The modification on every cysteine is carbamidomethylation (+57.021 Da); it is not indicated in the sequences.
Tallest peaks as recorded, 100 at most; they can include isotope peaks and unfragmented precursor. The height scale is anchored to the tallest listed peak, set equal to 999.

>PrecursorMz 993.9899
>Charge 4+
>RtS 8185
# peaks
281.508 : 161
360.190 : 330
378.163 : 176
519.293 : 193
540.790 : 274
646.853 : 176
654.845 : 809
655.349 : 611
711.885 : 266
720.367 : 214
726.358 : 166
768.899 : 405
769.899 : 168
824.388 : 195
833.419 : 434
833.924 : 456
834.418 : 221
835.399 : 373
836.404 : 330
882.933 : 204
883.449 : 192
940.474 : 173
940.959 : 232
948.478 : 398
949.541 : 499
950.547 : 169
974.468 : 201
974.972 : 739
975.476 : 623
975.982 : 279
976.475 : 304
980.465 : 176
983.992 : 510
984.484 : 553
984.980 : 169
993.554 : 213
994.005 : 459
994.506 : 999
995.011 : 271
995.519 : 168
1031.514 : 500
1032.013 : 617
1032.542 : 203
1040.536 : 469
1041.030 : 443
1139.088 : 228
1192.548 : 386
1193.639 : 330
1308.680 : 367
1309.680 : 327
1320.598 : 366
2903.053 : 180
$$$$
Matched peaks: y5 (519.293), y7 +NS (720.367), y8 +D (835.399), y9 +I (948.478), y11 +DE (1192.548), y13 +GA (1320.598), b9++ (540.790), b10 +L (1193.639), b11 +D (1308.680), b11++ (654.845), b13++ +LN[+0.9840] (768.899), b14++ +E (833.419), b16++ +VD (940.474), b17++ +S (983.992), b18++ +I (1040.536), b19+++ +P (726.358), b17-H2O++ (974.972), b18-H2O++ (1031.514), internal-PVY (360.190), internal-YVD (378.163), b11++ 13C (655.349), b14++ 13C (833.924), y8 13C (836.404), b17-H2O++ 13C (975.476), b17-H2O++ 13C2 (975.982), b17-H2O++ 13C3 (976.475), b18-H2O++ 13C (1032.013), b18++ 13C (1041.030), b11 13C (1309.680)
Assignment: RLQQHGFNVLDLN[+0.9840]EVDSIPVYVDGADEIDNSGAMIK [80%]
Neutral mass: 3971.930 Da

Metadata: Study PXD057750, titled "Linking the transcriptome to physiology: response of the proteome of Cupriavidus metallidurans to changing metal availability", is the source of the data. The sample derives from Cupriavidus metallidurans CH34. The sample: medium: Tris-buffered mineral salt medium with sodium gluconate. Peptides were generated by digestion with trypsin. Mass spectrometer Orbitrap Exploris 480, fragmentation HCD.